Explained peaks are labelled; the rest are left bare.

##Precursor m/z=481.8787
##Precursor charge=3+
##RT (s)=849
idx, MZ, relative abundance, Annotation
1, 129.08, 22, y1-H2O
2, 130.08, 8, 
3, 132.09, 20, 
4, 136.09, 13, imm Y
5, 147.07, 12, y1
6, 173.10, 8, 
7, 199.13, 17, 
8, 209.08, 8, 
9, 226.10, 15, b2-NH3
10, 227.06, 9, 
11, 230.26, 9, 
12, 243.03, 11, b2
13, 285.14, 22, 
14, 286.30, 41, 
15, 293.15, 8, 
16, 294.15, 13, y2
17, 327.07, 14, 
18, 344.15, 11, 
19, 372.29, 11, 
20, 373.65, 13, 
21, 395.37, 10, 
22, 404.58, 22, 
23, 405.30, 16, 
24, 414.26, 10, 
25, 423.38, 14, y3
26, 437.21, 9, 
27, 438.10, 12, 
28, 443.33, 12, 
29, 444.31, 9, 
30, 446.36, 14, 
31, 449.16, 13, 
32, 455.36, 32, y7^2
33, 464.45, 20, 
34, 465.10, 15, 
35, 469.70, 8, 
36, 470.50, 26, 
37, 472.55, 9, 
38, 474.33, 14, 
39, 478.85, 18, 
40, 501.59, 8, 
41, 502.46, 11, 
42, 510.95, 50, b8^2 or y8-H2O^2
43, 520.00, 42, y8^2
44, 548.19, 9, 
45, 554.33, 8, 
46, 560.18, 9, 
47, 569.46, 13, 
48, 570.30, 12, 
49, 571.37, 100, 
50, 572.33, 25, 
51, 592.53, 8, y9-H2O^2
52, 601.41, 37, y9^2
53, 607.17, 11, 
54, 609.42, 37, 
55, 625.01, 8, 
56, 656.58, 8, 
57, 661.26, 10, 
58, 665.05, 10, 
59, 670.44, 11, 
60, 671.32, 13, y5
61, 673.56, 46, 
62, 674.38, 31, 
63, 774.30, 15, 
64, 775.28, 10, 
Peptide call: NQYETHTFEM(ox)K [99%]
Modified residues: oxidation on M10 | Molecular formula: C62H90N16O22S | Calculated mass: 1442.6136 Da | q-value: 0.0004 | Source protein: DUF4179 domain-containing protein (Ccel_2174, B8I483) | Location: 355-365 | Precursor neutral mass: 1442.614 Da | Order not shown by the fragments: N1-Q2, T5-H6, T7-F8

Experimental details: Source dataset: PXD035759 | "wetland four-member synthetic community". Conditions of this sample: organism: Ruminiclostridium cellulolyticum + Desulfovibrio vulgaris + Methanospirillum hungatei + Methanosaeta concilii; strain: H10 + Hildenborough + JF-1 + GP6; material: cells (quad-culture cell pellet); medium: modified VM medium with 10 g/L cellulose. The proteins underwent trypsin digestion. How were the spectra acquired? On LTQ Orbitrap Elite, using HCD. Expect fragment mass errors of up to 0.5 m/z.